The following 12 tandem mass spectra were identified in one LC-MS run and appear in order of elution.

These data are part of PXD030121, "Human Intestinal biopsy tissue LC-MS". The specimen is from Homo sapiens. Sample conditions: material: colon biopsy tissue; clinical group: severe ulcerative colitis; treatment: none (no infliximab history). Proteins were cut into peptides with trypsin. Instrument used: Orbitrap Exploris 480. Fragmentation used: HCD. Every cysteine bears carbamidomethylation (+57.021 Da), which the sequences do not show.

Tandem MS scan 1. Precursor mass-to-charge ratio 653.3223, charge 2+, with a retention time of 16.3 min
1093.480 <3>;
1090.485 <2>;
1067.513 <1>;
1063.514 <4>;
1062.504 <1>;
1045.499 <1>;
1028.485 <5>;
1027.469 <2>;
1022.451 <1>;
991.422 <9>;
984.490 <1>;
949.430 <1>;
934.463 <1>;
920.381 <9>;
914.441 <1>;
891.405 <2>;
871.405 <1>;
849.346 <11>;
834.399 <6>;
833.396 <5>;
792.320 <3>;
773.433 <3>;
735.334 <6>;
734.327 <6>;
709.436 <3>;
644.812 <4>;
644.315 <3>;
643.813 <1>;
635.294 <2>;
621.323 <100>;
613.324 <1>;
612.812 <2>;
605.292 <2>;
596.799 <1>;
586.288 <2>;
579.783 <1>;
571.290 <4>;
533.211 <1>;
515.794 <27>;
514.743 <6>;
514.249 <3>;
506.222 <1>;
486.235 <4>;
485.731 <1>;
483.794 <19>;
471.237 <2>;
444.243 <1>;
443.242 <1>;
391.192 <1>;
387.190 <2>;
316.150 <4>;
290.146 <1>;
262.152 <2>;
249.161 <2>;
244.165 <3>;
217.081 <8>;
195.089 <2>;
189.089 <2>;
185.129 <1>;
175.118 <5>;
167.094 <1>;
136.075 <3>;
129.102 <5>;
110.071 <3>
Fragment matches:
* 175.118 = y1 +R
* 773.433 = y6
* 515.794 = y8^2+ +TR
* 533.211 = b4
* 871.405 = b7 +PQL
* 984.490 = b8 +L
* 709.436 = y6-64
* 483.794 = y8-64^2+
* 621.323 = prec-64^2+
* 644.315 = prec-18^2+
* 644.812 = prec-17^2+
Possible identities:
1) CDTRPQLLM(+15.99)R	0.90
Theoretical neutral mass: 1304.6329 Da
Precursor mass error: -2.2 ppm
Explained intensity: 51%
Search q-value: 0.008
Protein match: Integrin beta-2 (ITGB2, P05107)
Looks chimeric with: SEVAAGGGSWDDR (2+), giving b2 217.081, y2 290.146, b3 316.150, y7 792.320, y8 849.346, y9 920.381, y10 991.422, y11 1090.485

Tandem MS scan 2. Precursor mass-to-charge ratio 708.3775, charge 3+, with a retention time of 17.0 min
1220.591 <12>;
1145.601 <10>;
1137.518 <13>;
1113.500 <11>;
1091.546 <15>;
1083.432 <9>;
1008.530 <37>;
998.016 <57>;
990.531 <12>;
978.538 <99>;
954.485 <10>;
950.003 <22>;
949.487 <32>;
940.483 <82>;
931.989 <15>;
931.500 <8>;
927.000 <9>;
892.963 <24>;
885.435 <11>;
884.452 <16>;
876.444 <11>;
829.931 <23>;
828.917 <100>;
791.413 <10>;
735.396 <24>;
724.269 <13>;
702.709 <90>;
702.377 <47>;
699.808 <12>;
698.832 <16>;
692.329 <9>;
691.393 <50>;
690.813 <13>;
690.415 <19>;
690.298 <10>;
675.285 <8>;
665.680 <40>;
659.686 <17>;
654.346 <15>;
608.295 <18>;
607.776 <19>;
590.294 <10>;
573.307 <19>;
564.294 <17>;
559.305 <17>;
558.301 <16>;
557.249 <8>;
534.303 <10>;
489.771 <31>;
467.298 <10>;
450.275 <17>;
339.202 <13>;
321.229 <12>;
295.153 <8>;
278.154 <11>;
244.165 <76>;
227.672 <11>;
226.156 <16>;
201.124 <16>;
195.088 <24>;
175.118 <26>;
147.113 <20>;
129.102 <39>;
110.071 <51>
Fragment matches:
* 147.113 = y1 +K
* 244.165 = y2 +P
* 654.346 = y6
* 978.538 = y9 +PAR
* 489.771 = y9^2+
* 558.301 = y10^2+ +H
* 828.917 = y15^2+
* 892.963 = y16^2+ +Q
* 949.487 = y17^2+ +L
* 998.016 = y18^2+ +P
* 665.680 = y18^3+
* 226.156 = b2 +KP
* 467.298 = b4 +LQ
* 1008.530 = b9
* 1145.601 = b10 +H
* 573.307 = b10^2+
* 735.396 = b13^2+ +PAR
* 940.483 = b17^2+
* 129.102 = y1-18
* 321.229 = b3-18
* 450.275 = b4-17
* 990.531 = b9-18
* 564.294 = b10-18^2+
* 931.989 = b17-17^2+
* 702.377 = prec-18^3+
* 702.709 = prec-17^3+
* 201.124 = int(LS)
* 339.202 = int(PLQ)
* 110.071 = H immonium
Possible identities:
1) KPLQPDELSHPARPPSEPK	0.99
Theoretical neutral mass: 2122.1171 Da
Precursor mass error: -3.0 ppm
Explained intensity: 67%
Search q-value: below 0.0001
Protein match: PML-RARA-regulated adapter molecule 1 (PRAM1, Q96QH2)

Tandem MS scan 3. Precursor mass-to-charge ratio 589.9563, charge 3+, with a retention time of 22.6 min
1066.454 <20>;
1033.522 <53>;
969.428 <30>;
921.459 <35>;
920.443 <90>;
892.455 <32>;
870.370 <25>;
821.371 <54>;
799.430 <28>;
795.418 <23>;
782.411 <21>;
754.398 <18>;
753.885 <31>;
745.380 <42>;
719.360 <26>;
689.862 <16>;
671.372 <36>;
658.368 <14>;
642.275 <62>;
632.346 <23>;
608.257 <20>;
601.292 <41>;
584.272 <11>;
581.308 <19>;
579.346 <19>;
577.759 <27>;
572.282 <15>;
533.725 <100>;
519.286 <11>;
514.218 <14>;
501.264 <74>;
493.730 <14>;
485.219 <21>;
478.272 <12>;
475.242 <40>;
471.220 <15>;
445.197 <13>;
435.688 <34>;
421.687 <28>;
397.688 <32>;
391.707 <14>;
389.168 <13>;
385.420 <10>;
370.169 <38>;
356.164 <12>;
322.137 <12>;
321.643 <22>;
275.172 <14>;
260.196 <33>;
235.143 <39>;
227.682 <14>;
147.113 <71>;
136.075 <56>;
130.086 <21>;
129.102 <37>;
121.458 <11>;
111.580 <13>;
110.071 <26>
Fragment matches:
* 147.113 = y1 +K
* 275.172 = y3 +AG
* 501.264 = y5 +PE
* 671.372 = y7 +GI
* 799.430 = y8 +Q
* 514.218 = b4
* 642.275 = b5 +Q
* 321.643 = b5^2+
* 370.169 = b6^2+ +P
* 870.370 = b7 +M
* 435.688 = b7^2+
* 969.428 = b8 +V
* 485.219 = b8^2+
* 577.759 = b10^2+ +QG
* 129.102 = y1-18
* 130.086 = y1-17
* 782.411 = y8-17
* 391.707 = y8-17^2+
* 110.071 = H immonium
Possible identities:
1) (-17.03)-QQHHQPMVQGIPEAGK	0.99
Theoretical neutral mass: 1766.8522 Da
Precursor mass error: -2.9 ppm
Explained intensity: 36%
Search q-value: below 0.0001
Protein match: Protein unc-13 homolog D (UNC13D, Q70J99)

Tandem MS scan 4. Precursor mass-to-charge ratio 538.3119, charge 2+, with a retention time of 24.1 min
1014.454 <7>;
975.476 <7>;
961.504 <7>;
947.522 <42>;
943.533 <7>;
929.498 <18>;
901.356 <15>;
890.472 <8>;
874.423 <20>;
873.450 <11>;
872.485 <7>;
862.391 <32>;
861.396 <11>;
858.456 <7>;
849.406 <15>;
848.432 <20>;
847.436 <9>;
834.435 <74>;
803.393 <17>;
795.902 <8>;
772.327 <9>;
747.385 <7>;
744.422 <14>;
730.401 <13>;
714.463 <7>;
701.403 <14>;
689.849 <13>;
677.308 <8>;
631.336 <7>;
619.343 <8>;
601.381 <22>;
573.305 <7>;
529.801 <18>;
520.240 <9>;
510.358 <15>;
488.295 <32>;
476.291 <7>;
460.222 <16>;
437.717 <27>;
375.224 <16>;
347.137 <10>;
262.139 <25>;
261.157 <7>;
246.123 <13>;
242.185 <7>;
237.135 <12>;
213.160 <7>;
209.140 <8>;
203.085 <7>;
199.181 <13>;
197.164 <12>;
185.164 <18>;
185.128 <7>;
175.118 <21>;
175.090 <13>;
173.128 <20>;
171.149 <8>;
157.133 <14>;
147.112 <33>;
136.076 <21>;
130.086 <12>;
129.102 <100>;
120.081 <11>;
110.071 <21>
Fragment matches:
* 147.112 = y1 +K
* 262.139 = y2 +D
* 375.224 = y3 +L
* 619.343 = y5 +MI
* 834.435 = y7 +SQ
* 947.522 = y8 +L
* 242.185 = b2 +KL
* 701.403 = b6
* 929.498 = b8 +LD
* 129.102 = y1-18
* 130.086 = y1-17
* 529.801 = prec-17^2+
* 347.137 = int(SQM)
* 460.222 = int(LSQM)
Possible identities:
1) KLSQMILDK	0.99
Theoretical neutral mass: 1074.6107 Da
Precursor mass error: -1.4 ppm
Explained intensity: 38%
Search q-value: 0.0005
Protein match: 26S proteasome non-ATPase regulatory subunit 11 (PSMD11, O00231)

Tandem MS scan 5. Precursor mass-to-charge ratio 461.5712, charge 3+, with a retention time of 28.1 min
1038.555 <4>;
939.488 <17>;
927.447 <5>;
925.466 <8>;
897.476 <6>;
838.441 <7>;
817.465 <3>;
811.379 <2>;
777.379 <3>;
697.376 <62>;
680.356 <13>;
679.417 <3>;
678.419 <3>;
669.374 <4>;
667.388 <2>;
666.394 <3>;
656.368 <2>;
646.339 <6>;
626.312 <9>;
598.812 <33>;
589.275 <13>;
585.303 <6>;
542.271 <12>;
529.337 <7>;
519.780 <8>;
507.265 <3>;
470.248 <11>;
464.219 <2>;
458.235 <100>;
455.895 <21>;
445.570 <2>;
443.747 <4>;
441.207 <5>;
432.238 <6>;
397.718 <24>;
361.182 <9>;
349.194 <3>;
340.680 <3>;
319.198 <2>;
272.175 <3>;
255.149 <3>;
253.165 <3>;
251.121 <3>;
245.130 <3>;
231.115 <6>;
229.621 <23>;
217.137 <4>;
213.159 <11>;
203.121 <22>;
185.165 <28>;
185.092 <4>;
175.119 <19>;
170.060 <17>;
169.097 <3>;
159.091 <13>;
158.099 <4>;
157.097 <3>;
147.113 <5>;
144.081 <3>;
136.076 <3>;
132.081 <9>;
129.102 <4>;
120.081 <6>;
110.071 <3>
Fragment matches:
* 175.119 = y1 +R
* 361.182 = y3 +AD
* 458.235 = y4 +P
* 229.621 = y4^2+
* 589.275 = y5 +M
* 464.219 = y9^2+
* 542.271 = y10^2+ +R
* 598.812 = y11^2+ +L
* 697.376 = b6
* 349.194 = b6^2+
* 397.718 = b7^2+ +P
* 925.466 = b8 +M
* 441.207 = y4-17
* 680.356 = b6-17
* 340.680 = b6-17^2+
* 272.175 = a2
* 897.476 = a8
* 455.895 = prec-17^3+
* 157.097 = int(PS-28)
* 169.097 = int(PA)
* 185.092 = int(PS)
* 159.091 = W immonium
Possible identities:
1) WLRPSGPMPADR	0.99
Theoretical neutral mass: 1381.6925 Da
Precursor mass error: -0.5 ppm
Explained intensity: 60%
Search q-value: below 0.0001
Protein match: Neural cell adhesion molecule L1 (L1CAM, P32004)
Looks chimeric with: VIMVTGDHPITAK (3+), giving y1 147.113, b2 213.159, y3 319.198, y5 529.337, y6 666.394, y8 838.441, y9 939.488, y10 1038.555

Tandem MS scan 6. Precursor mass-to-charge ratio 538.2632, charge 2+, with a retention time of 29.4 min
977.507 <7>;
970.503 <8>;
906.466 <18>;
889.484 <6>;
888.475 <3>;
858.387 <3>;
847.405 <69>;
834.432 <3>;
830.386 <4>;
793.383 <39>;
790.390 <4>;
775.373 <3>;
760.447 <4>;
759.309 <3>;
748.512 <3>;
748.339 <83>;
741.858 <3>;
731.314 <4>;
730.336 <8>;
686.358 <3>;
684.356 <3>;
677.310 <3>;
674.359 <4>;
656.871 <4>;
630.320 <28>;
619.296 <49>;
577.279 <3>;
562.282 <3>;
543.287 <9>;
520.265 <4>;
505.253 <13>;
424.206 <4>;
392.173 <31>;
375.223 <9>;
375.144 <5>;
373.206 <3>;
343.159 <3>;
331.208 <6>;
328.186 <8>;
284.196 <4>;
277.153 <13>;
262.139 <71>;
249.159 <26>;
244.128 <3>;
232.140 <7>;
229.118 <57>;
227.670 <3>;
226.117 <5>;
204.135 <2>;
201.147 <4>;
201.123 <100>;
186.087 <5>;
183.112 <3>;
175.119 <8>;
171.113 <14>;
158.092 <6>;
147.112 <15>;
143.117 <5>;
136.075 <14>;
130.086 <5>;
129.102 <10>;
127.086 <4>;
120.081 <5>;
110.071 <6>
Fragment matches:
* 175.119 = y1 +R
* 232.140 = y2 +G
* 392.173 = y3 +C
* 505.253 = y4 +I
* 619.296 = y5 +N
* 748.339 = y6 +E
* 847.405 = y7 +V
* 424.206 = y7^2+
* 229.118 = b2 +DI
* 328.186 = b3 +V
* 684.356 = b6 +ENI
* 158.092 = y1-17
* 375.144 = y3-17
* 730.336 = y6-18
* 731.314 = y6-17
* 830.386 = y7-17
* 201.123 = a2
* 343.159 = int(VEN)
Possible identities:
1) DIVENICGR	0.99
Theoretical neutral mass: 1074.5128 Da
Precursor mass error: -0.9 ppm
Explained intensity: 53%
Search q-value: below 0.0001
Protein match: Lamina-associated polypeptide 2, isoform alpha (TMPO, P42166)
Looks chimeric with: VAIYSPDGVR (2+), giving b2 171.113, b3 284.196, y3 331.208, y5 543.287, y6 630.320, y7 793.383, y8 906.466, y9 977.507

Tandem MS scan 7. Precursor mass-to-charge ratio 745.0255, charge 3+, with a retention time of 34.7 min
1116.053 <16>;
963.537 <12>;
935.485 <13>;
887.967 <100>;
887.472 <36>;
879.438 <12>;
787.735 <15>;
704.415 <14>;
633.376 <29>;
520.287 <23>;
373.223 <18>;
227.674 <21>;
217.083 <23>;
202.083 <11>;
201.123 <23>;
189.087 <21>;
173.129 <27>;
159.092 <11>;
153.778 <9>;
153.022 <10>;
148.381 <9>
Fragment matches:
* 373.223 = y3 +PTR
* 520.287 = y4 +F
* 633.376 = y5 +L
* 704.415 = y6 +A
* 963.537 = y9 +TGT
* 217.083 = b2 +SE
* 935.485 = y19-18^2+
* 189.087 = a2
Possible identities:
1) SEESTTVHSSPGATGTALFPTR	0.90
Theoretical neutral mass: 2232.0659 Da
Precursor mass error: -5.0 ppm
Explained intensity: 34%
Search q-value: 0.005
Protein match: Mucin-12 (MUC12, Q9UKN1)

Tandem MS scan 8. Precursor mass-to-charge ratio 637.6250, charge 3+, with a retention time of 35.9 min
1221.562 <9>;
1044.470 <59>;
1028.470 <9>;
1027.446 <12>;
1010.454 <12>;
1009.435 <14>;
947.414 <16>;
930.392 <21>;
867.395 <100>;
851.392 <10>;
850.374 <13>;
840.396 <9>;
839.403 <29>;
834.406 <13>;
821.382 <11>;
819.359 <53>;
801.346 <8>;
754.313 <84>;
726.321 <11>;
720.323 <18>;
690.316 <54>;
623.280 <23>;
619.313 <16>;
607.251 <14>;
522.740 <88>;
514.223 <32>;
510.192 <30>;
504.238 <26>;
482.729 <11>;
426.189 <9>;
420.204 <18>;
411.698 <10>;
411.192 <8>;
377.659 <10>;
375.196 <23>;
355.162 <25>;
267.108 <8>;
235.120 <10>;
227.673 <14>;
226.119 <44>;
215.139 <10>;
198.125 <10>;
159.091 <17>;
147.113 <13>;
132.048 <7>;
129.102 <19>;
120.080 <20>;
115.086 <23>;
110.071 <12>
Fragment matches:
* 147.113 = y1 +K
* 375.196 = y3 +NN
* 504.238 = y4 +E
* 690.316 = y5 +W
* 819.359 = y6 +E
* 947.414 = y7 +Q
* 1044.470 = y8 +P
* 522.740 = y8^2+
* 754.313 = b6
* 377.659 = b6^2+
* 867.395 = b7 +L
* 482.729 = b8^2+ +P
* 1221.562 = b10 +QE
* 129.102 = y1-18
* 801.346 = y6-18
* 930.392 = y7-17
* 1027.446 = y8-17
* 514.223 = y8-17^2+
* 607.251 = b5-18
* 850.374 = b7-17
* 726.321 = a6
* 839.403 = a7
* 198.125 = int(PQ-28)
* 226.119 = int(PQ)
* 267.108 = int(HE)
* 355.162 = int(PQE)
* 510.192 = int(HENE)
* 720.323 = int(PHENEL)
* 110.071 = H immonium
* 120.080 = F immonium
* 159.091 = W immonium
Possible identities:
1) FPHENELPQEWENNK	0.99
Theoretical neutral mass: 1909.8595 Da
Precursor mass error: -3.3 ppm
Explained intensity: 80%
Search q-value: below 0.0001
Protein match: Probable carboxypeptidase X1 (CPXM1, Q96SM3)

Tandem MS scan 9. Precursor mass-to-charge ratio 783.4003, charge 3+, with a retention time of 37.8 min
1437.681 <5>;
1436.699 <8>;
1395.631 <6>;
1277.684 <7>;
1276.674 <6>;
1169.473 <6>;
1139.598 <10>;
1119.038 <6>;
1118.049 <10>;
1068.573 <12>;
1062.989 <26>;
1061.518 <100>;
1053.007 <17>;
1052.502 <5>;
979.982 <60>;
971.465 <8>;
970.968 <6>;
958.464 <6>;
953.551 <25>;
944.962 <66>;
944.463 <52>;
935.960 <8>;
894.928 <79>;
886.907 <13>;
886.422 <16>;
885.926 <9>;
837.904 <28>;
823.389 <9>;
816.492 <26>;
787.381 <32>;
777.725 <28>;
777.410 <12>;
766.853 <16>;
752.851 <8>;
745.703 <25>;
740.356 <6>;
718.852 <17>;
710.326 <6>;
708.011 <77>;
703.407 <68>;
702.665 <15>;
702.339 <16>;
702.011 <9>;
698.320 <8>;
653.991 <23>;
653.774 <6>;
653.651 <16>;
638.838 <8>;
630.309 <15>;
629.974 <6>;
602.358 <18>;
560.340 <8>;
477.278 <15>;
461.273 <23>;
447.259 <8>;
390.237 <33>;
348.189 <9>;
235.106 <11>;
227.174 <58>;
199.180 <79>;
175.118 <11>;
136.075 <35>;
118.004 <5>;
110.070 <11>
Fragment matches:
* 175.118 = y1 +R
* 602.358 = y6
* 703.407 = y7 +T
* 816.492 = y8 +I
* 953.551 = y9 +H
* 477.278 = y9^2+
* 1068.573 = y10 +D
* 1139.598 = y11 +A
* 1276.674 = y12 +H
* 638.838 = y12^2+
* 1436.699 = y13 +C
* 718.852 = y13^2+
* 787.381 = y14^2+ +H
* 837.904 = y15^2+ +T
* 894.928 = y16^2+ +N
* 944.463 = y17^2+ +V
* 979.982 = y18^2+ +A
* 653.651 = y18^3+
* 1061.518 = y19^2+ +Y
* 708.011 = y19^3+
* 1118.049 = y20^2+ +L
* 745.703 = y20^3+
* 227.174 = b2 +LL
* 390.237 = b3 +Y
* 461.273 = b4 +A
* 560.340 = b5 +V
* 1395.631 = b12
* 698.320 = b12^2+
* 766.853 = b13^2+ +H
* 823.389 = b14^2+ +I
* 885.926 = y16-18^2+
* 886.422 = y16-17^2+
* 935.960 = y17-17^2+
* 970.968 = y18-18^2+
* 971.465 = y18-17^2+
* 1052.502 = y19-18^2+
* 1053.007 = y19-17^2+
* 199.180 = a2
* 777.725 = prec-17^3+
* 235.106 = int(YA)
* 348.189 = int(LYA)
* 447.259 = int(LYAV)
* 110.070 = H immonium
* 136.075 = Y immonium
* 653.991 = y18^3+ 13C
* 944.962 = y17^2+ 13C
* 1277.684 = y12 13C
Possible identities:
1) LLYAVNTHCHADHITGSGLLR	0.99
Theoretical neutral mass: 2347.1855 Da
Precursor mass error: -2.7 ppm
Explained intensity: 88%
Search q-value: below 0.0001
Protein match: Persulfide dioxygenase ETHE1, mitochondrial (ETHE1, O95571)

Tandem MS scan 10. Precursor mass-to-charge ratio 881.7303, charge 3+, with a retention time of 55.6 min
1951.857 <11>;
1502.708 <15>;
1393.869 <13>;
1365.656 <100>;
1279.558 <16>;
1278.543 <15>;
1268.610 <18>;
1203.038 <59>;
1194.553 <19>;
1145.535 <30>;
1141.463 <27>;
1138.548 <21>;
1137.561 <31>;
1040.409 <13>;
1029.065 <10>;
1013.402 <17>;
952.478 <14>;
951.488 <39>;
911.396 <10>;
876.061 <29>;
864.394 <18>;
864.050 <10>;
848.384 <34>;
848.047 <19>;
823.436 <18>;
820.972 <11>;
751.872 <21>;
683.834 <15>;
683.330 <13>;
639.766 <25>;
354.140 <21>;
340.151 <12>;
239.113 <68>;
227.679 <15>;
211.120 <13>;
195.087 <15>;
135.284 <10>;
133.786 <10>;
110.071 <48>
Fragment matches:
* 823.436 = y7
* 951.488 = y9 +GA
* 1137.561 = y10 +W
* 1268.610 = y11 +M
* 1365.656 = y12 +P
* 683.330 = y12^2+
* 1502.708 = y13 +H
* 751.872 = y13^2+
* 1145.535 = y20^2+
* 1203.038 = y21^2+ +D
* 848.047 = y22^3+ +H
* 239.113 = b2 +TH
* 354.140 = b3 +D
* 1013.402 = b9
* 1141.463 = b10 +Q
* 1278.543 = b11 +H
* 639.766 = b11^2+
* 211.120 = a2
* 876.061 = prec-17^3+
* 110.071 = H immonium
* 683.834 = y12^2+ 13C
* 848.384 = y22^3+ 13C
Possible identities:
1) THDGTCNNLQHPMWGASLTAFER	0.90
Theoretical neutral mass: 2642.1754 Da
Precursor mass error: -2.4 ppm
Explained intensity: 75%
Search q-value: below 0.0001
Protein match: Peroxidasin homolog (PXDN, Q92626)

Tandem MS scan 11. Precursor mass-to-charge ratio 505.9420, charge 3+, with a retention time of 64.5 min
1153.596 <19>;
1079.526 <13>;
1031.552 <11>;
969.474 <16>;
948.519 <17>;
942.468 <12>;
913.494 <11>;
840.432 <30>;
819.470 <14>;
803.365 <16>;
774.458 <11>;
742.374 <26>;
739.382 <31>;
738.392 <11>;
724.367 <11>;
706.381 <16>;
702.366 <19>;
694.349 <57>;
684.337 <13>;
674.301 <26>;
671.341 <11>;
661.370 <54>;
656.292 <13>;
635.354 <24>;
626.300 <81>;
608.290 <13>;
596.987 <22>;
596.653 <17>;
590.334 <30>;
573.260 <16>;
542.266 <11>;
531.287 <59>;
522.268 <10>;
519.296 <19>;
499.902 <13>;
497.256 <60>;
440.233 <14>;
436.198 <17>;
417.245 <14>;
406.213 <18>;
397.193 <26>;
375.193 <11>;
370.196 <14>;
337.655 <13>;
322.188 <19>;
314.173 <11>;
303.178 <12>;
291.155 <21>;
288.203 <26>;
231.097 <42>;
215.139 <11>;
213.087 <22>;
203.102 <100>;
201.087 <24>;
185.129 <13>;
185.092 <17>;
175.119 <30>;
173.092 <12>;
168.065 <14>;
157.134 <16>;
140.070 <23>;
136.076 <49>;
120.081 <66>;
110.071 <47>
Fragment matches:
* 406.213 = y3 +MQK
* 519.296 = y4 +I
* 590.334 = y5 +A
* 661.370 = y6 +A
* 774.458 = y7 +I
* 1031.552 = y10 +EGA
* 671.341 = b7
* 742.374 = b8 +A
* 724.367 = b8-18
Possible identities:
1) VGQLSEGAIAAIMQK	0.90
Theoretical neutral mass: 1514.8127 Da
Precursor mass error: -5.6 ppm
Explained intensity: 12%
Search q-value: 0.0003
Protein match: Replication protein A 70 kDa DNA-binding subunit (RPA1, P27694)

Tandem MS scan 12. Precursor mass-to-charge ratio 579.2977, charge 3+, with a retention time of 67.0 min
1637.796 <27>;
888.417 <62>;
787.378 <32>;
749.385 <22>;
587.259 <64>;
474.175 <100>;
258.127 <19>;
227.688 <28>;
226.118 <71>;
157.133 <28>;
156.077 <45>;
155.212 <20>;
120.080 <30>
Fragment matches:
* 156.077 = y1 +H
* 474.175 = y4 +GCT
* 587.259 = y5 +L
* 787.378 = y7 +SL
* 888.417 = y8 +T
* 749.385 = b7
* 157.133 = a2
* 226.118 = int(PQ)
Possible identities:
1) ALPQPQNVTSLLGCTH	0.90
Theoretical neutral mass: 1734.8723 Da
Precursor mass error: -0.6 ppm
Explained intensity: 78%
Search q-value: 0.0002
Protein match: Hemopexin (HPX, P02790)